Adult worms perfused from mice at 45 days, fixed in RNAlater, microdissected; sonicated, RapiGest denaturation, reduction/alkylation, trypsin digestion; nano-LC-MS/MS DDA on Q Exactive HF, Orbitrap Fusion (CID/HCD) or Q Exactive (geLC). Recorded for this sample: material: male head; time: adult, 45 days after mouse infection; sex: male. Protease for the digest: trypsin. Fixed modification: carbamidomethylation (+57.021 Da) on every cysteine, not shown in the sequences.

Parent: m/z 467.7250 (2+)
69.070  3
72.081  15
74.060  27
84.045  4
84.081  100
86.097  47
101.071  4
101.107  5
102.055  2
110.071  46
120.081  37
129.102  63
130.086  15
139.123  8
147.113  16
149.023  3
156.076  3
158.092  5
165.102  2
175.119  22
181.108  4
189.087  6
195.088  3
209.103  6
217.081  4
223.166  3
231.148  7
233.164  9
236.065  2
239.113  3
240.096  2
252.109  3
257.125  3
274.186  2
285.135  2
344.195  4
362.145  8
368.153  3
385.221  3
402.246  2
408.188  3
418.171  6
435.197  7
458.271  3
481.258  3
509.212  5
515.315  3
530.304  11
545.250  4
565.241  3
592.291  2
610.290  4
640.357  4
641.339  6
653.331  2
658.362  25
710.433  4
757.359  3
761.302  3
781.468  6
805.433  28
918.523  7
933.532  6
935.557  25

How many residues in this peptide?
The peptide is 7 residues long.

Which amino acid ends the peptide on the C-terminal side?
Lysine, written K.

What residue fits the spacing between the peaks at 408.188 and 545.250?
The separation is 137.062, consistent with histidine (H) at residue mass 137.059.

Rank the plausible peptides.
IFEHNM(ox)K (prob. 95%)

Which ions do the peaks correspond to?
84.05 [imm. E-H2O], 84.08 [imm. K-NH3], 86.10 [imm. L/I], 101.11 [imm. K], 102.06 [imm. E], 110.07 [imm. H], 120.08 [imm. F], 129.10 [y1-H2O], 130.09 [y1-NH3], 147.11 [y1], 233.16 [a2], 344.20 [y3-CH4SO], 408.19 [y3], 545.25 [y4], 610.29 [y5-CH4SO], 757.36 [y6-CH4SO]

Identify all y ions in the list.
y1, y3 and y4.

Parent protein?
Putative heat shock protein 70 (Hsp70)-interacting protein (G4VJJ1), residues 218 to 224.

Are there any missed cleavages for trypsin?
Zero.